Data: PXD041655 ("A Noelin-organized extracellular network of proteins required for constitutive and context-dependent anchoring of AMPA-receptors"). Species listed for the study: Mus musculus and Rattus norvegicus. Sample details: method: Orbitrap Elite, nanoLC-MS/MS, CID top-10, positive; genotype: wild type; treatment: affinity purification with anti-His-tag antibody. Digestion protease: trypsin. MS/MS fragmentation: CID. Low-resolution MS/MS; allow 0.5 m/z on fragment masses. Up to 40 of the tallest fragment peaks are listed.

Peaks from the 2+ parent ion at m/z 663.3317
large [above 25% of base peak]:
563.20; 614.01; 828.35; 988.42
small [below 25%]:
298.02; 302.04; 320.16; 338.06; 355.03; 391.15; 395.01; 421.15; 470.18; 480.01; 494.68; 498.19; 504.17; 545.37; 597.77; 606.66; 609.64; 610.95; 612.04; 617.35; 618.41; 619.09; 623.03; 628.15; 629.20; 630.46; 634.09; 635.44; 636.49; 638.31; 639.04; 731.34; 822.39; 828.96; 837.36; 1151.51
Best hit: ISHC(cam)PNILTDR
Confidence in the match: 99%
Share of listed intensity explained: 65%
Backbone bonds with an ion: 9 of 10
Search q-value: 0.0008
Observed mass: 1324.649 Da
Residues the ladder does not order: T9-D10
Peak assignments: 391.15 -> y3 | 504.17 -> y4 | 617.35 -> y5 | 731.34 -> y6 | 828.35 -> y7 | 988.42 -> y8 | 494.68 -> y8++ | 563.20 -> y9++ | 606.66 -> y10++ | 338.06 -> b3 | 498.19 -> b4 | 298.02 -> b5++ | 822.39 -> b7 | 1151.51 -> b10 | 597.77 -> y10-H2O++ | 320.16 -> b3-H2O | 480.01 -> b4-H2O | 470.18 -> a4 | 618.41 -> y5 M+1